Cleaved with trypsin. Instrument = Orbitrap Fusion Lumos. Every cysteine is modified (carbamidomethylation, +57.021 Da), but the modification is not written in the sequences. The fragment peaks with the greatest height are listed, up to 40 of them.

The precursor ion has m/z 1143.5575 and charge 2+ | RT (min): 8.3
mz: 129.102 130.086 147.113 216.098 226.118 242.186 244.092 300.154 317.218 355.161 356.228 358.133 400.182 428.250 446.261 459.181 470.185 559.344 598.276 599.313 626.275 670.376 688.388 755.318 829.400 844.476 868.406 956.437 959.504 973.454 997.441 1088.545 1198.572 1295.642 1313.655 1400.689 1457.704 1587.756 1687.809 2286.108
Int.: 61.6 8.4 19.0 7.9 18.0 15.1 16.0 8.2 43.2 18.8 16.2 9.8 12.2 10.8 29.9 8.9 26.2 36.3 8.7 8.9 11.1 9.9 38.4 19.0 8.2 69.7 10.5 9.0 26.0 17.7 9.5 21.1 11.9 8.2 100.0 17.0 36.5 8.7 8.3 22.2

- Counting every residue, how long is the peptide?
  Residues: 21.

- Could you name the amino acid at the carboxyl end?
  K (lysine).

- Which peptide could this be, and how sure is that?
  IKNENTEGSPQEDGVELEGLK
Confidence in the match: very strong, 99%

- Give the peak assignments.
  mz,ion
1313.655,y_12
844.476,y_8
129.102,y_1-H2O
317.218,y_3
688.388,y_6
1457.704,y_14
559.344,y_5
446.261,y_4
470.185,PQED internal
959.504,y_9
2286.108,parent
1088.545,y_10
147.113,y_1
355.161,PQE internal
226.118,PQ internal
973.454,b_9
1400.689,y_13
356.228,b_3
244.092,NE internal
242.186,b_2
1198.572,b_11
626.275,PQEDGV internal
428.250,y_4-H2O
670.376,y_6-H2O
358.133,NEN internal
956.437,b_9-NH3
459.181,NENT internal
599.313,b_5
130.086,y_1-NH3
1687.809,y_16
300.154,LEG internal
829.400,b_7
1295.642,y_12-H2O
216.098,NT internal

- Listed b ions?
  b2, b3, b5, b7, b9 and b11.

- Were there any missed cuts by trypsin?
  It contains 1, located after K2.

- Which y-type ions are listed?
  y1, y3, y4, y5, y6, y8, y9, y10, y12, y13, y14 and y16.